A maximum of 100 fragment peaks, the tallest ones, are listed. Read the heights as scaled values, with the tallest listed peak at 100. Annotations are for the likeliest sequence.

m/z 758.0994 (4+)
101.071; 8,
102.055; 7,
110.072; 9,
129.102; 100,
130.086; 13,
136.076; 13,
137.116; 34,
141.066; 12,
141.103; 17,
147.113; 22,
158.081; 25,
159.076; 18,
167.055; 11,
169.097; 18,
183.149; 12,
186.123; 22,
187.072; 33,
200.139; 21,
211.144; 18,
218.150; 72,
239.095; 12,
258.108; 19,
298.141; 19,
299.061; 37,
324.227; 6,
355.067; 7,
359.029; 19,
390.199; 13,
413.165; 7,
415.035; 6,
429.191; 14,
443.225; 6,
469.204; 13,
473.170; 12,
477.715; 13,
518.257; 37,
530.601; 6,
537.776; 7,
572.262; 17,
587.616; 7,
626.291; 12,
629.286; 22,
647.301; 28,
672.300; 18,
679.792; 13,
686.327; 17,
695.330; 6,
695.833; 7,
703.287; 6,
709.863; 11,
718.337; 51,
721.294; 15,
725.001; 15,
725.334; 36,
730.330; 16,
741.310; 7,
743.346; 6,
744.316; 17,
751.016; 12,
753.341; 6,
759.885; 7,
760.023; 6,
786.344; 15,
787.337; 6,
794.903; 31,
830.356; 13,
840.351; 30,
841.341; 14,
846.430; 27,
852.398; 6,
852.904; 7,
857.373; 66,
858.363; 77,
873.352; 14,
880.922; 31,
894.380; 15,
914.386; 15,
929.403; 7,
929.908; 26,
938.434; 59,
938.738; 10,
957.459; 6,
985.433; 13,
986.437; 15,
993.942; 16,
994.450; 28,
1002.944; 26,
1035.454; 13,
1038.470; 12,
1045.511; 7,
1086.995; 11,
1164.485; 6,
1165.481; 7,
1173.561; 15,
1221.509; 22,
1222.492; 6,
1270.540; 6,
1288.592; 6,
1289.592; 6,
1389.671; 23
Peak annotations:
147.113 y1 +K
218.150 y2 +A
390.199 y4 +GD
518.257 y6 +GA
647.301 y7 +E
718.337 y8 +A
846.430 y9 +K
1045.511 y11 +AQ
1288.592 y13 +DQ
1389.671 y14 +T
695.330 y14^2+
794.903 y16^2+ +AK
852.398 y17^2+ +D
880.922 y18^2+ +G
587.616 y18^3+
938.434 y19^2+ +N[Deamidated]
1002.944 y20^2+ +E
1038.470 y21^2+ +A
1086.995 y22^2+ +P
725.001 y22^3+
187.072 b2 +AD
258.108 b3 +A
443.225 b5 +GK
572.262 b6 +E
629.286 b7 +G
743.346 b8 +N
857.373 b9 +N
429.191 b9^2+
477.715 b10^2+ +P
721.294 b15^2+
129.102 y1-H2O
130.086 y1-NH3
200.139 y2-H2O
957.459 y10-NH3
686.327 y14-H2O^2+
929.908 y19-NH3^2+
993.942 y20-H2O^2+
994.450 y20-NH3^2+
725.334 b8-H2O
840.351 b9-NH3
469.204 b10-NH3^2+
159.076 a2
141.103 internal-PA-CO
169.097 internal-PA
186.123 internal-GK
298.141 internal-PAE
413.165 internal-PAEN[Deamidated]
101.071 imm. Q
102.055 imm. E
695.833 y14^2+ 13C
852.904 y17^2+ 13C
1289.592 y13 13C
Suggested sequence: ADAGKEGNNPAEN[Deamidated]GDAKTDQAQKAEGAGDAK
P(correct): 0.99
Next best: n/a
PTMs: deamidation on N13
Theoretical neutral mass: 3028.3606 Da
Error: +2.6 ppm
Share of listed intensity explained: 63%
From protein: Non-histone chromosomal protein HMG-17 (HMGN2, P05204)

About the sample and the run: The sample was taken from Homo sapiens. Conditions of this sample: material: breast tumour tissue (FFPE) spiked with super-SILAC mix. Proteolytic enzyme: trypsin. The experiment used HCD for fragmentation.